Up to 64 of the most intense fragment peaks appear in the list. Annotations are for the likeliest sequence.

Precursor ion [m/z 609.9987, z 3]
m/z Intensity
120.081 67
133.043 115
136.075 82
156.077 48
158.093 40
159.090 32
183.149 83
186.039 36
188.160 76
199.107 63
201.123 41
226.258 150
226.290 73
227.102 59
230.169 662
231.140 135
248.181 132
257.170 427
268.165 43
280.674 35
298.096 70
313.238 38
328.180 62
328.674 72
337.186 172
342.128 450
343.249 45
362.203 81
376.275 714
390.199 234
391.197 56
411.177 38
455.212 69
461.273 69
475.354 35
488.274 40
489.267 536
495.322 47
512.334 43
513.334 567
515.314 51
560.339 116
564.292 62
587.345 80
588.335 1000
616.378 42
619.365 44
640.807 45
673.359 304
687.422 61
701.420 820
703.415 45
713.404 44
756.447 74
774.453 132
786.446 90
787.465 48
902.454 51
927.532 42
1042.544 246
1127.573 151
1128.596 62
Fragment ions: {"376.275": "y1+", "513.334": "y2+", "257.170": "y2++", "673.359": "y3+", "337.186": "y3++", "786.446": "y4+", "1127.573": "y7+", "564.292": "y7++", "390.199": "b1+", "489.267": "b2+", "588.335": "b3+", "701.420": "b4+", "1042.544": "b7+", "495.322": "y2-H2O+", "328.674": "y3-NH3++", "362.203": "a1+", "461.273": "a2+", "560.339": "a3+", "199.107": "internal PE-CO", "227.102": "internal PE", "298.096": "internal C[Carbamidomethyl]H", "342.128": "internal PED", "411.177": "internal LC[Carbamidomethyl]H", "455.212": "internal LPED", "133.043": "imm(C(cam))", "230.169": "cleaved tag"}
Candidate peptides:
1. [TMT6plex]-C[Carbamidomethyl]VVLPEDLC[Carbamidomethyl]HK[TMT6plex] [99%]
Molecular formula: C74[13C]8H136N18[15N]2O22S2 | Calculated monoisotopic mass: 1826.9789 Da | Precursor mass error: -2.5 ppm | Share of listed intensity explained: 77% | Bond coverage: 8 of 10 | From protein: AMSH-like protease (STAMBPL1, Q96FJ0)

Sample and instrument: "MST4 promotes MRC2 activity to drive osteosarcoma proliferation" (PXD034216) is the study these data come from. The sample analysed here came from Homo sapiens. The sample: strain: SaOS-2; material: osteosarcoma cells; tmt mix: MST4 overexpression and empty vector control, three replicates each. Protease for the digest: trypsin. Setup: Orbitrap Fusion, HCD.